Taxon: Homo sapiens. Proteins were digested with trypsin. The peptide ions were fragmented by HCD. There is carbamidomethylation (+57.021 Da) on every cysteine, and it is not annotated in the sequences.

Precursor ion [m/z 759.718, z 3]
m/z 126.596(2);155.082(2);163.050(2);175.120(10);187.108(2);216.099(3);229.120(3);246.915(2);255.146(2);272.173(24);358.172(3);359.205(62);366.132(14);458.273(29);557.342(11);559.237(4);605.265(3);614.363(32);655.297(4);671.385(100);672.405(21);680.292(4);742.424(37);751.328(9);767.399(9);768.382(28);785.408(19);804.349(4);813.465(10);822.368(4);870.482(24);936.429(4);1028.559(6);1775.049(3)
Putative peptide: VEDNTLISYDVSAGAAGGVVSPR
P(correct): 99%
PTMs: none
Share of listed intensity explained: 87%
Backbone bonds with an ion: 14 of 22
Source protein: StAR-related lipid transfer protein 3 (STARD3, Q14849)
Protein positions: 323-345
Organism: Homo sapiens
Observed mass: 2276.132 Da
Ions assigned: 175.120 -> y1 | 272.173 -> y2 | 359.205 -> y3 | 458.273 -> y4 | 557.342 -> y5 | 614.363 -> y6 | 671.385 -> y7 | 742.424 -> y8 | 813.465 -> y9 | 870.482 -> y10 | 1028.559 -> y12 | 229.120 -> b2 | 559.237 -> b5 | 785.408 -> b7 | 255.146 -> y2-17 | 655.297 -> b6-17 | 767.399 -> b7-18 | 768.382 -> b7-17 | 187.108 -> internal VS | 216.099 -> internal NT | 366.132 -> internal SYD